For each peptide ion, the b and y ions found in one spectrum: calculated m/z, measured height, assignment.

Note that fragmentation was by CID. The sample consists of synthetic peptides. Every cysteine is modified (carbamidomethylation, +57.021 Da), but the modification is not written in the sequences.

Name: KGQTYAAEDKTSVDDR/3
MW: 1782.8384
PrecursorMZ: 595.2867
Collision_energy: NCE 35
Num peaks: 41
175.12 9 y1
186.12 1 b2
208.12 1 b4^2
290.15 72 y2
296.14 1 y5^2
314.18 1 b3
325.17 1 b6^2
346.66 1 y6^2
360.69 1 b7^2
405.17 4 y3
410.71 11 y7^2
415.23 2 b4
468.23 20 y8^2
482.72 1 b9^2
504.24 8 y4
532.75 1 y9^2
546.77 1 b10^2
568.26 4 y10^2
578.29 10 b5
591.27 2 y5
640.81 3 b12^2
649.33 8 b6
685.32 5 y12^2
690.34 2 b13^2
692.32 48 y6
720.37 11 b7
735.84 8 y13^2
747.86 100 b14^2
799.87 4 y14^2
805.37 18 b15^2
820.42 5 y7
828.38 61 y15^2
849.41 22 b8
935.44 3 y8
964.44 21 b9
1064.49 1 y9
1092.53 7 b10
1135.52 1 y10
1193.58 1 b11
1206.56 1 y11
1369.62 1 y12

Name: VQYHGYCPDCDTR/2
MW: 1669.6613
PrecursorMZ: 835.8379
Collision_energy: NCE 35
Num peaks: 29
276.17 38 y2
382.16 1 y6^2
391.19 6 y3
391.20 6 b3
462.17 2 y7^2
503.22 1 b8^2
528.26 19 b4
543.70 1 y8^2
551.22 40 y4
572.21 2 y9^2
585.28 12 b5
640.74 31 y10^2
640.74 31 b10^2
666.25 3 y5
722.27 36 y11^2
748.34 30 b6
763.30 51 y6
786.30 2 y12^2
908.37 30 b7
923.33 45 y7
1005.42 7 b8
1086.40 28 y8
1120.45 30 b9
1143.42 100 y9
1280.48 21 y10
1280.48 21 b10
1395.51 61 b11
1443.54 18 y11
1496.56 1 b12

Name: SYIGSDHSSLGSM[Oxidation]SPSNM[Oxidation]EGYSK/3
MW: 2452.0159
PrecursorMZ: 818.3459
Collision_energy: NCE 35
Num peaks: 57
234.14 2 y2
251.10 5 b2
292.14 1 y5^2
364.19 7 b3
397.21 7 y3
421.21 2 b4
424.18 1 b8^2
454.23 15 y4
466.19 2 y8^2
467.70 2 b9^2
508.24 2 b5
514.72 43 y9^2
524.24 2 b10^2
552.75 2 b11^2
558.24 25 y10^2
583.27 13 y5
596.27 3 b12^2
623.27 10 b6
631.76 11 y11^2
669.79 13 b13^2
675.27 12 y12^2
713.30 39 b14^2
730.31 13 y6
760.32 18 y14^2
760.33 18 b7
761.83 4 b15^2
803.84 3 y15^2
805.34 2 b16^2
844.35 12 y7
847.36 5 y16^2
847.36 5 b8
862.37 7 b17^2
915.89 3 y17^2
931.38 11 y8
934.39 9 b9
935.88 9 b18^2
973.40 6 y18^2
1000.40 14 b19^2
1016.91 12 y19^2
1028.44 97 y9
1045.43 86 y20^2
1047.47 32 b10
1101.97 100 y21^2
1104.50 16 b11
1110.45 36 b21^2
1115.47 39 y10
1153.96 11 b22^2
1183.50 1 y22^2
1191.53 11 b12
1262.50 2 y11
1338.56 9 b13
1349.53 1 y12
1406.56 1 y13
1425.60 19 b14
1519.64 1 y14
1609.68 1 b16
1693.70 1 y16

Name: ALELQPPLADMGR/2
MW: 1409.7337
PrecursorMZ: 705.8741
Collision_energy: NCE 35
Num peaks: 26
232.14 1 y2
314.17 7 b3
363.18 1 y3
380.19 1 y7^2
427.26 11 b4
428.72 4 y8^2
478.21 2 y4
492.75 1 y9^2
549.24 3 y5
549.29 3 y10^2
555.31 33 b5
613.81 11 y11^2
652.37 3 b6
662.33 2 y6
670.36 1 y12^2
749.42 1 b7
759.38 3 y7
856.43 100 y8
862.50 1 b8
933.54 1 b9
984.49 8 y9
1048.57 1 b10
1097.58 3 y10
1179.61 1 b11
1226.62 1 y11
1236.63 1 b12

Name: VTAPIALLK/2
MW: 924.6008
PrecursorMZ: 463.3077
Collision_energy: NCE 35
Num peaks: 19
147.11 1 y1
201.12 30 b2
260.20 1 y2
272.16 3 b3
279.20 1 y5^2
327.73 4 y6^2
363.25 21 y7^2
369.21 1 b4
373.28 1 y3
413.77 2 y8^2
444.32 1 y4
482.30 1 b5
553.33 1 b6
557.40 1 y5
654.45 58 y6
666.42 1 b7
725.49 100 y7
779.50 2 b8
826.54 13 y8

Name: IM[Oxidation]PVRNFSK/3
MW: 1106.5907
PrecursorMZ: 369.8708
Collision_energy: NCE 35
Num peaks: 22
147.11 1 y1
191.11 1 y3^2
234.14 1 y2
261.13 8 b2
307.18 1 b5^2
326.18 1 y5^2
358.18 1 b3
364.20 1 b6^2
375.72 1 y6^2
381.21 1 y3
424.24 100 y7^2
437.73 1 b7^2
457.25 1 b4
481.25 1 b8^2
495.26 1 y4
497.76 9 y8^2
613.35 1 b5
651.36 1 y5
727.39 1 b6
750.43 1 y6
847.48 1 y7
874.46 1 b7

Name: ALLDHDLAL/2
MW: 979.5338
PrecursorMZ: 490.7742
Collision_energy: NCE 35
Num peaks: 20
185.13 7 b2
203.14 15 y2
298.21 1 b3
316.22 1 y3
333.17 1 b6^2
342.17 1 y6^2
389.71 2 b7^2
398.71 5 y7^2
413.24 1 b4
425.23 31 b8^2
431.25 1 y4
455.26 2 y8^2
550.30 1 b5
568.31 1 y5
665.33 4 b6
683.34 5 y6
778.41 40 b7
796.42 23 y7
849.45 100 b8
909.50 1 y8